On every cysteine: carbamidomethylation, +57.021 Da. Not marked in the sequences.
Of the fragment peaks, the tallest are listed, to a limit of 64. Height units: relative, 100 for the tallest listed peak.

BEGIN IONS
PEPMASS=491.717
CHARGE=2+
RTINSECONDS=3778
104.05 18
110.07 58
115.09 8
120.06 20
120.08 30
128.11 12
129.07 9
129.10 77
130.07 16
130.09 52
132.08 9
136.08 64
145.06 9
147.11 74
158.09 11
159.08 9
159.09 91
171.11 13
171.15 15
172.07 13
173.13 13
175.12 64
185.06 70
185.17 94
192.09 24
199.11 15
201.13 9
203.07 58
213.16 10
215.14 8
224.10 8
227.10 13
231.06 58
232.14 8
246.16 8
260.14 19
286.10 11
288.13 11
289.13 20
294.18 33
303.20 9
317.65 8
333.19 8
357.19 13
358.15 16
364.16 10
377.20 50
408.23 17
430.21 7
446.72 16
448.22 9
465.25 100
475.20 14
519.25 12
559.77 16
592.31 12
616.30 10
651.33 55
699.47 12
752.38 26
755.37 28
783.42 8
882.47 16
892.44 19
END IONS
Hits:
1. DDTWGNFK (99%)
Modified residues: none; Molecular formula: C44H59N11O15; Backbone bonds with an ion: 6 of 7; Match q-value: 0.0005; Precursor neutral mass: 981.419 Da; Order taken from the database: none
Assigned peaks: {"120.08": "immonium F", "129.10": "y1-H2O", "130.09": "y1-NH3", "147.11": "y1", "159.09": "immonium W", "203.07": "a2", "231.06": "b2", "294.18": "y2", "317.65": "y5-NH3²⁺", "358.15": "internal-WGN", "408.23": "y3", "448.22": "y4-NH3", "465.25": "y4", "651.33": "y5", "752.38": "y6"}

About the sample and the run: Species: Bombyx mori. Conditions of this sample: material: whole animal; time: egg, freshly laid (white); stage: egg. Proteins were proteolysed with trypsin. Instrument: Orbitrap Exploris 480; fragmentation: HCD.